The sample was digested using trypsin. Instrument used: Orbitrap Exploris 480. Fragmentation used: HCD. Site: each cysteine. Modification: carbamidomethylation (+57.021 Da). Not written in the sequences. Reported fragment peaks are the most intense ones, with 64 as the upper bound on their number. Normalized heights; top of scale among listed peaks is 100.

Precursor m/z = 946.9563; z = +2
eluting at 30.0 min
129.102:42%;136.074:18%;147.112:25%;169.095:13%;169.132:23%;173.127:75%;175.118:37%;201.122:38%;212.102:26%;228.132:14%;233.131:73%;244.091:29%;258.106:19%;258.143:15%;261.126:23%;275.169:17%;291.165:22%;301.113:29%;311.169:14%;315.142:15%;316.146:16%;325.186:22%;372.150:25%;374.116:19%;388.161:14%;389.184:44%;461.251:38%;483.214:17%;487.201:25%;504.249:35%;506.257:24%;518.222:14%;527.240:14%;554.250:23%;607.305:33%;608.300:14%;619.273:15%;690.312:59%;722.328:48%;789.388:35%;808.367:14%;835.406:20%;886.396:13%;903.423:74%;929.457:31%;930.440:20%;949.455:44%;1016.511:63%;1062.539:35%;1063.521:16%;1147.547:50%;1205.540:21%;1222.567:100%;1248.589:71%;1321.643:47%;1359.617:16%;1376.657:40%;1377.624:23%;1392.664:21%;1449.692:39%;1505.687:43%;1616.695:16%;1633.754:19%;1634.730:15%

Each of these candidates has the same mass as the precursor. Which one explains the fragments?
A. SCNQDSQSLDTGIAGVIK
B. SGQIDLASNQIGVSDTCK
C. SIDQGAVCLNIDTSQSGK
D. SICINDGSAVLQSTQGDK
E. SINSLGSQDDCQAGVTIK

Answer C: SIDQGAVCLNIDTSQSGK. Series b and y, matched ions: 2 for A, 4 for B, 16 for C, 3 for D and 3 for E.

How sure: 99%
Ion assignments:
1222.567 → y11
173.127 → a2
903.423 → y17++
722.328 → y7
1321.643 → y12
949.455 → y9
129.102 → y1-H2O
1449.692 → y14
201.122 → b2
789.388 → y15++
1062.539 → y10
607.305 → y6
301.113 → int. DQG
372.150 → int. DQGA
147.112 → y1
506.257 → y5
554.250 → b6-H2O
291.165 → y3
1392.664 → y13
1205.540 → y11-NH3
835.406 → y8
483.214 → b5-H2O
316.146 → b3
388.161 → int. CLN
228.132 → int. GAV
Likely interfering peptide: M(+15.99)IQEQTMLNVADNSGAR (2+), giving y1 175.118, b2 261.126, b3 389.184, y5 504.249, b4 518.222, y6 619.273, y7 690.312, y10 1016.511, y11 1147.547, y12 1248.589, y13 1376.657, y14 1505.687, y15 1633.754